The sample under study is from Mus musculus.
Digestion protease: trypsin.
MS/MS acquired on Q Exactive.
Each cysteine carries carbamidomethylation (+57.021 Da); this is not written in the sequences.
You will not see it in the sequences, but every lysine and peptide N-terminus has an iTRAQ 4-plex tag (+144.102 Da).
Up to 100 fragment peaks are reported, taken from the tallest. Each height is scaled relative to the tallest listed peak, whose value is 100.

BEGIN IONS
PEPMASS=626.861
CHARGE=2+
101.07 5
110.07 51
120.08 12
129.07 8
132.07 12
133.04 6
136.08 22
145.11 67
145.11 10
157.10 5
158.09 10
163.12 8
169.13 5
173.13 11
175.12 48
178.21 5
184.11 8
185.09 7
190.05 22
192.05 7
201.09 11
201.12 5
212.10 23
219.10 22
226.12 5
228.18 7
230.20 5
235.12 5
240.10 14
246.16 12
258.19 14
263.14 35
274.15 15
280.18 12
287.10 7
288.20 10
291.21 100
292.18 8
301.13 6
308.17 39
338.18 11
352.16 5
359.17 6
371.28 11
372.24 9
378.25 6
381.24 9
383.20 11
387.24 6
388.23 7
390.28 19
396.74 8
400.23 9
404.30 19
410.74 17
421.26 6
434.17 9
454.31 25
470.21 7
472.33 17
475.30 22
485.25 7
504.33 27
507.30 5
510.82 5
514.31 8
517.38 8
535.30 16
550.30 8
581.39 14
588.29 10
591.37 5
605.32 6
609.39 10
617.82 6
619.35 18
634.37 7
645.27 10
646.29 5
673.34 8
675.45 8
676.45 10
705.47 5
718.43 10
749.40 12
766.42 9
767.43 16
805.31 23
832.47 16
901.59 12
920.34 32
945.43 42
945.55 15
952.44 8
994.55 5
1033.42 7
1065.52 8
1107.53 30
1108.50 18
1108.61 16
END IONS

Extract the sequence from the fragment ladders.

The precursor ion (m/z 626.861, charge 2+) has a neutral mass of 1251.707 Da.

Series: y; read from: C-terminus; start: water plus a proton (19.018):
y1 291.21: +272.19 = K(+144.10)
y2 390.28: +99.07 = V
y3 504.33: +114.05 = N
y4 619.35: +115.02 = D
y5 718.43: +99.08 = V
y6 832.47: +114.04 = N
y7 945.55: +113.08 = L/I
End of the y ladder to MH+: 307.16 = Y with the terminal +144.10

b series from the N-terminal end, starting value H+ (1.007):
b1 308.17: +307.16 = Y with the terminal +144.10
b2 421.26: +113.09 = L/I
b3 535.30: +114.04 = N
b4 634.37: +99.07 = V
b5 749.40: +115.03 = D
Step from the final b ion to the whole peptide (MH+ - H2O): 485.30 = residues left unassigned

The peptide comes out as YINVDNVK, calculated mass 1251.707 Da. The ladders do not distinguish L from I.

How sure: very strong, 99%
Peak annotations: 136.08 = imm(Y) | 145.11 = cleaved tag | 280.18 = a1 | 291.21 = y1 | 308.17 = b1 | 390.28 = y2 | 421.26 = b2 | 504.33 = y3 | 507.30 = a3 | 535.30 = b3 | 619.35 = y4 | 634.37 = b4 | 718.43 = y5 | 749.40 = b5 | 832.47 = y6 | 945.55 = y7